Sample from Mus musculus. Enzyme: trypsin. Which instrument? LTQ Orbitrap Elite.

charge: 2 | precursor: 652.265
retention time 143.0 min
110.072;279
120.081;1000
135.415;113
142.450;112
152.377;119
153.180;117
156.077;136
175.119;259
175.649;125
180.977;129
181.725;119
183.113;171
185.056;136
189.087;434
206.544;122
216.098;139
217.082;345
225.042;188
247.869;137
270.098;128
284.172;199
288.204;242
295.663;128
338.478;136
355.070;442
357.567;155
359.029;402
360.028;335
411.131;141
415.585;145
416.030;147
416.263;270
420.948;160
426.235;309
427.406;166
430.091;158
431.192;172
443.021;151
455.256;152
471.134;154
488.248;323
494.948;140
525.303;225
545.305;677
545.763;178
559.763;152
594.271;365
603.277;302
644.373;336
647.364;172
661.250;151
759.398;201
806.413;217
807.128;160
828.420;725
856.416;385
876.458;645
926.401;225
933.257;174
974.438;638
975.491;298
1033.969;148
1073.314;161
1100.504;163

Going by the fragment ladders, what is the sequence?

The 2+ precursor ion, m/z 652.265, has neutral mass 1302.515 Da.

From a start of water plus a proton (19.018), the y ions read from the C-terminal end:
y1 175.119: +156.101 = R
y2 288.204: +113.085 = L/I
y3 416.263: +128.059 = Q
y4 545.305: +129.042 = E
y5 644.373: +99.068 = V
y6 759.398: +115.025 = D
y7 926.401: +167.003 = S(+79.97)
From the end of the y ladder to the whole peptide (MH+): 377.12 = an open gap

Result: [377.12 Da]S(+79.97)DVEQLR, incomplete where a mass is shown. L = Leu or Ile.

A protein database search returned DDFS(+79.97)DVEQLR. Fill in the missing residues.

377.12 = DDF (calculated 377.122)
Whole peptide: calculated 1302.513 Da, measured 1302.515.

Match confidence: 0.99
Annotation: 120.081 = immonium F | 175.119 = y1 | 288.204 = y2 | 416.263 = y3 | 488.248 = y8-H3PO4++ | 545.305 = y4 | 545.763 = y9-H3PO4++ | 603.277 = p-H3PO4++ | 644.373 = y5 | 661.250 = b6-H3PO4 | 759.398 = y6 | 828.420 = y7-H3PO4 | 926.401 = y7 | 975.491 = y8-H3PO4